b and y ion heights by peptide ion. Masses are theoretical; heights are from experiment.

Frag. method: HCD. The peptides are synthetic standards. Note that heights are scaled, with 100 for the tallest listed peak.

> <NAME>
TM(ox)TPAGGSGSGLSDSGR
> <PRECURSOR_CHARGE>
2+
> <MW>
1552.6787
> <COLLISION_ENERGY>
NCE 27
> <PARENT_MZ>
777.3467
mass=1305.603;height=31 (y15)
mass=1204.555;height=100 (y14)
mass=1107.503;height=12 (y13)
mass=1036.465;height=28 (y12)
mass=1033.462;height=1 (b12)
mass=979.444;height=11 (y11)
mass=922.422;height=10 (y10)
mass=835.390;height=12 (y9)
mass=778.369;height=4 (y8)
mass=719.303;height=2 (b8)
mass=691.337;height=7 (y7)
mass=653.305;height=54 (y15²⁺)
mass=634.315;height=2 (y6)
mass=632.271;height=1 (b7)
mass=602.781;height=69 (y14²⁺)
mass=575.249;height=2 (b6)
mass=554.255;height=1 (y13²⁺)
mass=521.231;height=9 (y5)
mass=518.228;height=4 (b5)
mass=434.199;height=3 (y4)
mass=350.138;height=42 (b3)
mass=319.172;height=10 (y3)
mass=249.090;height=48 (b2)
mass=232.140;height=2 (y2)
//

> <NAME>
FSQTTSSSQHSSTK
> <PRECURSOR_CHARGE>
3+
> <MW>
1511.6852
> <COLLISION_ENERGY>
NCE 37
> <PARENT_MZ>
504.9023
mass=1150.533;height=25 (y11)
mass=1049.486;height=64 (y10)
mass=948.438;height=100 (y9)
mass=861.406;height=69 (y8)
mass=774.374;height=54 (y7)
mass=559.283;height=57 (y5)
mass=474.723;height=47 (y9²⁺)
mass=431.207;height=30 (y8²⁺)
mass=422.225;height=72 (y4)
mass=335.193;height=46 (y3)
mass=248.160;height=31 (y2)
mass=235.108;height=34 (b2)
mass=147.113;height=39 (y1)
//

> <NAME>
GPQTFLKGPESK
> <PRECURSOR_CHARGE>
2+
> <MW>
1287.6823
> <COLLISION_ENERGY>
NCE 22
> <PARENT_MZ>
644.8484
mass=1055.552;height=6 (b10)
mass=644.340;height=100 (b6)
mass=517.262;height=12 (y5)
mass=234.145;height=12 (y2)
//

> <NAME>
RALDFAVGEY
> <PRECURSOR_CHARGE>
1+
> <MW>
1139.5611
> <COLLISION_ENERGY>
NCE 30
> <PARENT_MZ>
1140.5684
mass=959.495;height=19 (b9)
mass=830.452;height=2 (b8)
mass=773.430;height=5 (b7)
mass=674.362;height=5 (b6)
mass=603.325;height=5 (b5)
mass=456.257;height=100 (b4)
mass=341.230;height=6 (b3)
mass=228.146;height=2 (b2)
//

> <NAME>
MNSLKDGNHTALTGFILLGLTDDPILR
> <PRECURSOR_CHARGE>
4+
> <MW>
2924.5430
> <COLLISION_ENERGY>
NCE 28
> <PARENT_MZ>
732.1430
mass=1112.631;height=4 (y10)
mass=999.547;height=21 (y9)
mass=992.520;height=8 (b19²⁺)
mass=964.009;height=2 (b18²⁺)
mass=942.525;height=6 (y8)
mass=907.467;height=15 (b17²⁺)
mass=850.925;height=35 (b16²⁺)
mass=842.428;height=6 (b24³⁺)
mass=829.441;height=23 (y7)
mass=794.383;height=27 (b15²⁺)
mass=733.393;height=100 (b21³⁺)
mass=728.394;height=17 (y6)
mass=720.849;height=10 (b14²⁺)
mass=692.338;height=2 (b13²⁺)
mass=613.367;height=8 (y5)
mass=498.340;height=21 (y4)
mass=175.119;height=6 (y1)
//

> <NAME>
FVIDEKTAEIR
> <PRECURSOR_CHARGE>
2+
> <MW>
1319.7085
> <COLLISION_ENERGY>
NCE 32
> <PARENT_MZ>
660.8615
mass=1074.579;height=95 (y9)
mass=1033.520;height=6 (b9)
mass=961.495;height=100 (y8)
mass=846.468;height=52 (y7)
mass=717.425;height=50 (y6)
mass=589.330;height=64 (y5)
mass=587.327;height=32 (y10²⁺)
mass=537.793;height=92 (y9²⁺)
mass=488.283;height=20 (y4)
mass=481.251;height=30 (y8²⁺)
mass=475.255;height=10 (b4)
mass=423.738;height=18 (y7²⁺)
mass=417.246;height=8 (y3)
mass=360.228;height=6 (b3)
mass=288.203;height=58 (y2)
mass=247.144;height=96 (b2)
mass=175.119;height=53 (y1)
//

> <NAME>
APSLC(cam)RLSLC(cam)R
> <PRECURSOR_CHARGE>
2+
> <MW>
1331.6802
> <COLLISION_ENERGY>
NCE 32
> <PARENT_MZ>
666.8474
mass=1158.576;height=30 (b10)
mass=998.545;height=21 (b9)
mass=885.461;height=10 (b8)
mass=798.429;height=8 (b7)
mass=685.345;height=17 (b6)
mass=648.350;height=41 (y5)
mass=631.329;height=26 (y10²⁺)
mass=582.802;height=18 (y9²⁺)
mass=579.792;height=11 (b10²⁺)
mass=539.286;height=10 (y8²⁺)
mass=535.266;height=26 (y4)
mass=482.744;height=6 (y7²⁺)
mass=448.234;height=10 (y3)
mass=369.213;height=7 (b4)
mass=335.150;height=13 (y2)
mass=256.129;height=28 (b3)
mass=175.119;height=100 (y1)
mass=169.097;height=26 (b2)
//

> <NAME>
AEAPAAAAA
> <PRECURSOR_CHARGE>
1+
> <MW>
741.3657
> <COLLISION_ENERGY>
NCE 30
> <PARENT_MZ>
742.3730
mass=653.325;height=71 (b8)
mass=582.288;height=100 (b7)
mass=542.293;height=27 (y7)
mass=511.251;height=66 (b6)
mass=471.256;height=96 (y6)
mass=440.214;height=24 (b5)
mass=369.177;height=9 (b4)
mass=272.124;height=6 (b3)
//

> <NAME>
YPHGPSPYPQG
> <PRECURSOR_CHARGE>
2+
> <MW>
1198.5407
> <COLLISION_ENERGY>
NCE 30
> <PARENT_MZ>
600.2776
mass=899.405;height=83 (b8)
mass=736.341;height=7 (b7)
mass=639.289;height=32 (b6)
mass=562.762;height=4 (b10²⁺)
mass=561.267;height=2 (y5)
mass=498.732;height=9 (b9²⁺)
mass=464.214;height=2 (y4)
mass=455.204;height=2 (b4)
mass=450.206;height=8 (b8²⁺)
mass=398.182;height=5 (b3)
mass=368.674;height=7 (b7²⁺)
mass=301.151;height=100 (y3)
mass=261.123;height=3 (b2)
mass=204.098;height=8 (y2)
//

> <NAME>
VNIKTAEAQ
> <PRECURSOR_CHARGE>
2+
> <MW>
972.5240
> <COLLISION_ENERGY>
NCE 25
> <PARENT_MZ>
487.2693
mass=874.463;height=30 (y8)
mass=827.462;height=54 (b8)
mass=760.420;height=54 (y7)
mass=756.425;height=38 (b7)
mass=647.336;height=38 (y6)
mass=627.382;height=9 (b6)
mass=556.345;height=3 (b5)
mass=519.241;height=6 (y5)
mass=455.298;height=2 (b4)
mass=437.735;height=2 (y8²⁺)
mass=418.193;height=2 (y4)
mass=414.235;height=9 (b8²⁺)
mass=378.716;height=3 (b7²⁺)
mass=347.156;height=2 (y3)
mass=327.203;height=10 (b3)
mass=218.114;height=39 (y2)
mass=214.119;height=53 (b2)
mass=147.076;height=100 (y1)
//